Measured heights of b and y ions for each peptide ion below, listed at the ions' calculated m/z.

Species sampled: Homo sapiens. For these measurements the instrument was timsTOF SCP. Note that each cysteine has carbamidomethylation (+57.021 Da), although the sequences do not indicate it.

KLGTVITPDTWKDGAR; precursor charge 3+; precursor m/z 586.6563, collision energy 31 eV
303.178 / 41 "y3"; 417.217 / 99 "y7++"; 418.204 / 44 "y4"; 474.730 / 68 "y8++"; 499.324 / 53 "b5"
546.299 / 79 "y5"; 573.781 / 78 "y10++"; 612.408 / 47 "b6"; 630.323 / 100 "y11++"; 713.456 / 44 "b7"
730.381 / 54 "y13++"; 732.379 / 42 "y6"; 756.906 / 68 "b14++"; 758.891 / 95 "y14++"; 792.425 / 41 "b15++"
815.433 / 87 "y15++"; 925.535 / 67 "b9"; 948.453 / 15 "y8"; 1045.506 / 46 "y9"; 1146.554 / 45 "y10"

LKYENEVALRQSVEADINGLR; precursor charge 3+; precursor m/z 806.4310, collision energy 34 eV
242.186 / 100 "b2"; 405.250 / 43 "b3"; 534.292 / 57 "b4"; 572.352 / 39 "y5"; 648.335 / 31 "b5"
679.363 / 48 "y12++"; 716.383 / 52 "b12++"; 758.416 / 56 "y7"; 771.423 / 82 "y14++"; 830.439 / 54 "b14++"
885.479 / 36 "y16++"; 887.458 / 19 "y8"; 923.471 / 90 "b16++"; 942.500 / 72 "y17++"; 986.527 / 39 "y9"
1007.022 / 68 "y18++"; 1088.553 / 78 "y19++"

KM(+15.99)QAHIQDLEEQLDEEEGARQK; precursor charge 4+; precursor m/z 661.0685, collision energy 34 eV
306.650 / 92 "b5++"; 344.690 / 64 "y6++"; 363.192 / 100 "b6++"; 409.212 / 94 "y7++"; 427.221 / 79 "b7++"
431.272 / 30 "y3"; 475.233 / 67 "b4"; 484.735 / 66 "b8++"; 502.310 / 60 "y4"; 531.247 / 41 "y9++"
541.277 / 57 "b9++"; 559.331 / 51 "y5"; 587.789 / 79 "y10++"; 605.798 / 79 "b10++"; 612.292 / 45 "b5"
651.818 / 77 "y11++"; 670.319 / 83 "b11++"; 688.374 / 30 "y6"; 716.339 / 68 "y12++"; 725.376 / 25 "b6"
734.348 / 76 "b12++"; 817.416 / 51 "y7"; 837.402 / 72 "y14++"; 853.435 / 72 "b7"; 912.925 / 55 "b15++"
946.459 / 57 "y8"; 958.945 / 51 "y16++"; 968.462 / 15 "b8"; 1061.486 / 28 "y9"; 1081.546 / 83 "b9"
1119.535 / 34 "y19++"; 1174.570 / 30 "y10"; 1467.690 / 6 "b12"

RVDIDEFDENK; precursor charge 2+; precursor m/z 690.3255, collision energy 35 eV
256.177 / 75 "b2"; 261.156 / 72 "y2"; 371.204 / 100 "b3"; 390.198 / 100 "y3"; 484.288 / 98 "b4"
505.225 / 46 "y4"; 599.315 / 48 "b5"; 652.294 / 78 "y5"; 728.357 / 66 "b6"; 781.336 / 42 "y6"
875.426 / 49 "b7"; 990.453 / 34 "b8"; 1009.447 / 46 "y8"; 1119.495 / 59 "b9"

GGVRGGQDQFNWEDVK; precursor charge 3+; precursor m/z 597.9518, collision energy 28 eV
246.181 / 60 "y2"; 338.669 / 58 "y5++"; 361.208 / 66 "y3"; 364.178 / 66 "b8++"; 370.220 / 62 "b4"
427.241 / 62 "b5"; 428.207 / 80 "b9++"; 469.224 / 100 "y7++"; 484.263 / 52 "b6"; 490.251 / 60 "y4"
501.741 / 66 "b10++"; 533.254 / 45 "y8++"; 590.767 / 47 "y9++"; 612.321 / 91 "b7"; 676.330 / 50 "y5"
683.307 / 33 "y11++"; 727.348 / 51 "b8"; 773.837 / 78 "b14++"; 790.373 / 55 "y6"; 823.371 / 70 "b15++"
855.407 / 70 "b9"; 937.441 / 55 "y7"; 1002.475 / 26 "b10"; 1116.518 / 45 "b11"

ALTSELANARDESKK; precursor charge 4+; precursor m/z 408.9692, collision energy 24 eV
417.227 / 96 "y7++"; 474.249 / 61 "y8++"; 491.282 / 67 "y4"; 502.251 / 44 "b5"; 509.767 / 88 "y9++"
514.280 / 27 "b10++"; 566.309 / 51 "y10++"; 606.309 / 74 "y5"; 630.831 / 94 "y11++"; 674.347 / 100 "y12++"
947.490 / 60 "y8"

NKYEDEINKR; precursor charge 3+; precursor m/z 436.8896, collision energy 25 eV
265.674 / 29 "y4++"; 303.214 / 18 "y2"; 330.195 / 37 "y5++"; 387.709 / 23 "y6++"; 390.164 / 18 "b6++"
406.208 / 20 "b3"; 417.257 / 49 "y3"; 452.230 / 22 "y7++"; 530.341 / 16 "y4"; 533.762 / 100 "y8++"
535.251 / 15 "b4"; 597.809 / 26 "y9++"; 650.278 / 15 "b5"; 659.383 / 6 "y5"; 774.410 / 16 "y6"
779.321 / 14 "b6"; 903.453 / 21 "y7"

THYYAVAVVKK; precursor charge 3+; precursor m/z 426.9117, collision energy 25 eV
239.114 / 46 "b2"; 272.694 / 53 "y5++"; 275.208 / 53 "y2"; 322.229 / 50 "y6++"; 368.177 / 57 "b6++"
374.276 / 33 "y3"; 402.177 / 100 "b3"; 473.345 / 75 "y4"; 544.382 / 95 "y5"; 565.241 / 38 "b4"
636.278 / 91 "b5"; 643.450 / 37 "y6"; 714.487 / 24 "y7"; 735.346 / 21 "b6"; 806.383 / 31 "b7"
877.551 / 21 "y8"

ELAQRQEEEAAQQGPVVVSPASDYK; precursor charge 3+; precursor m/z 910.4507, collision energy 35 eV
243.134 / 21 "b2"; 310.176 / 56 "y2"; 314.171 / 42 "b3"; 425.203 / 39 "y3"; 442.230 / 29 "b4"
483.251 / 35 "y9++"; 492.741 / 18 "b8++"; 512.235 / 39 "y4"; 557.262 / 46 "b9++"; 581.311 / 100 "y11++"
592.781 / 35 "b10++"; 598.331 / 31 "b5"; 609.822 / 34 "y12++"; 628.299 / 45 "b11++"; 673.851 / 38 "y13++"
680.325 / 59 "y6"; 692.329 / 33 "b12++"; 726.389 / 30 "b6"; 737.880 / 44 "y14++"; 756.358 / 59 "b13++"
767.357 / 68 "y7"; 773.399 / 22 "y15++"; 784.869 / 83 "b14++"; 808.918 / 26 "y16++"; 833.395 / 35 "b15++"
855.432 / 26 "b7"; 866.425 / 69 "y8"; 882.929 / 35 "b16++"; 932.463 / 38 "b17++"; 965.494 / 28 "y9"
981.998 / 38 "b18++"; 984.474 / 33 "b8"; 1025.514 / 25 "b19++"; 1113.517 / 19 "b9"; 1161.615 / 29 "y11"
1184.554 / 26 "b10"; 1208.591 / 20 "y22++"; 1218.636 / 23 "y12"; 1255.591 / 12 "b11"; 1474.754 / 9 "y14"
1511.708 / 23 "b13"; 1568.730 / 15 "b14"

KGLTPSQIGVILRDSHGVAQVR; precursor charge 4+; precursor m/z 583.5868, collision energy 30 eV
292.674 / 71 "b6++"; 299.208 / 53 "b3"; 383.720 / 60 "y7++"; 400.255 / 70 "b4"; 402.246 / 30 "y3"
427.236 / 68 "y8++"; 441.756 / 100 "b9++"; 473.283 / 78 "y4"; 562.800 / 70 "y10++"; 572.352 / 50 "y5"
584.340 / 100 "b6"; 619.342 / 38 "y11++"; 629.373 / 60 "y6"; 675.884 / 87 "y12++"; 712.399 / 45 "b7"
725.418 / 72 "y13++"; 739.938 / 82 "b14++"; 753.929 / 82 "y14++"; 783.454 / 37 "b15++"; 810.471 / 45 "y15++"
825.483 / 44 "b8"; 880.494 / 51 "b17++"; 882.504 / 61 "b9"; 918.016 / 72 "y17++"; 981.573 / 69 "b10"

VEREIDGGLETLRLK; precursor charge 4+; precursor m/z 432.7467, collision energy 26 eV
260.197 / 43 "y2"; 436.782 / 100 "y7++"; 465.293 / 46 "y8++"; 493.803 / 61 "y9++"; 514.262 / 79 "b4"
529.382 / 34 "y4"; 630.430 / 80 "y5"; 750.431 / 77 "y13++"; 759.472 / 36 "y6"; 856.416 / 60 "b8"

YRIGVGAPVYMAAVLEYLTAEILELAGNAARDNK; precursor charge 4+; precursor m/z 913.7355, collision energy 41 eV
407.732 / 60 "b8++"; 532.284 / 13 "y4"; 538.798 / 60 "b10++"; 603.321 / 19 "y5"; 604.318 / 74 "b11++"
639.837 / 61 "b12++"; 674.358 / 41 "y6"; 675.355 / 74 "b13++"; 717.404 / 86 "b7"; 724.890 / 47 "b14++"
757.402 / 64 "y14++"; 781.432 / 31 "b15++"; 788.401 / 12 "y7"; 792.921 / 59 "y15++"; 843.444 / 86 "y16++"
845.422 / 28 "y8"; 845.953 / 65 "b16++"; 899.987 / 52 "y17++"; 913.525 / 32 "b9"; 916.460 / 100 "y9"
981.518 / 30 "y18++"; 1029.544 / 14 "y10"; 1046.039 / 74 "y19++"; 1076.589 / 60 "b10"; 1102.582 / 75 "y20++"
1187.634 / 35 "y22++"; 1207.629 / 41 "b11"; 1271.670 / 56 "y12"; 1349.703 / 30 "b13"; 1581.829 / 5 "y30++"

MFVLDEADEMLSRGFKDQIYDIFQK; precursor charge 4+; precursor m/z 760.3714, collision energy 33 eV
279.116 / 34 "b2"; 378.185 / 67 "b3"; 422.240 / 61 "y3"; 535.324 / 63 "y4"; 606.296 / 42 "b5"
735.338 / 72 "b6"; 813.414 / 62 "y6"; 1169.584 / 100 "y9"

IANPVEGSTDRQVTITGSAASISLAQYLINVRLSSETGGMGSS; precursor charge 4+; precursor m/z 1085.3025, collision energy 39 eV
250.103 / 7 "y3"; 299.171 / 79 "b3"; 381.144 / 65 "y4"; 438.165 / 87 "y5"; 495.187 / 70 "y6"
495.293 / 88 "b5"; 584.767 / 82 "y12++"; 596.234 / 100 "y7"; 624.335 / 45 "b6"; 684.349 / 49 "b13++"
691.322 / 75 "y14++"; 725.277 / 41 "y8"; 734.873 / 38 "b14++"; 791.415 / 86 "b15++"; 812.309 / 40 "y9"
841.939 / 69 "b16++"; 870.450 / 57 "b17++"; 899.341 / 48 "y10"; 949.484 / 82 "b19++"; 949.967 / 86 "y18++"
985.003 / 68 "b20++"; 985.486 / 86 "y19++"; 1012.425 / 39 "y11"; 1028.519 / 79 "b21++"; 1042.028 / 68 "y20++"
1085.061 / 44 "b22++"; 1085.544 / 57 "y21++"; 1128.577 / 76 "b23++"; 1142.086 / 65 "y22++"; 1168.526 / 54 "y12"
1185.602 / 52 "y23++"; 1422.740 / 47 "b28++"; 1479.283 / 62 "b29++"; 1607.806 / 58 "y16"